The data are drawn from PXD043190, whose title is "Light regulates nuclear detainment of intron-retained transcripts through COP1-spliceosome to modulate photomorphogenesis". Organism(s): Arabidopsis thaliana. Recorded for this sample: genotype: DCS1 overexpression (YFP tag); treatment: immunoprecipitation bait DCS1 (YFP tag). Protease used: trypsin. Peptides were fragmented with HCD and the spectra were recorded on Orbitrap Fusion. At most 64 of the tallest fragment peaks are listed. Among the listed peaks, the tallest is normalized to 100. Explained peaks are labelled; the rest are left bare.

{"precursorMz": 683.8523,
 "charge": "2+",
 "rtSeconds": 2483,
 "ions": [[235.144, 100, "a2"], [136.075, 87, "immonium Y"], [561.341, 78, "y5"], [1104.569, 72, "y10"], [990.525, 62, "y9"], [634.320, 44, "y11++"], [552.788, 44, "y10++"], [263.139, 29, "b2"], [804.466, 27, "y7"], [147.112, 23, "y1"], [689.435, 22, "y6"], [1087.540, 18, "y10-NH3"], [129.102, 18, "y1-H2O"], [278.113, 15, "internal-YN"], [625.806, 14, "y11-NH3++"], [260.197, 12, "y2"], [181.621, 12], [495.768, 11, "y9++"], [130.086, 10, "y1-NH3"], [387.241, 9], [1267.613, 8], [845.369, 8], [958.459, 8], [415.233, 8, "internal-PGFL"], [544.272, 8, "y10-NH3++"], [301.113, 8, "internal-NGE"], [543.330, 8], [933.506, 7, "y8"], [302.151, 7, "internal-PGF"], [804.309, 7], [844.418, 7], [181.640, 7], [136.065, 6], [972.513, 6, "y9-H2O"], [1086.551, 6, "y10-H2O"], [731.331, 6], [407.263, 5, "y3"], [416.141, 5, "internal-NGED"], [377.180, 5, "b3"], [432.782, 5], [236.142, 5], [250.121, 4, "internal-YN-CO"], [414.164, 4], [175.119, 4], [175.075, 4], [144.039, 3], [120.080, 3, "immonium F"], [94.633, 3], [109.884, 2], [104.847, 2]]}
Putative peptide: VYNGEDKPGFLK
ID confidence: high
Other possibilities: nothing close
Mods: none
Elemental formula: C63H95N15O19
Calculated monoisotopic mass: 1365.6929 Da
Precursor mass error: -2.1 ppm
Intensity explained: 87%
Bonds covered: 10 of 11
Cleavage: one end was not made by the enzyme
Stretches of unproven order: P8-G9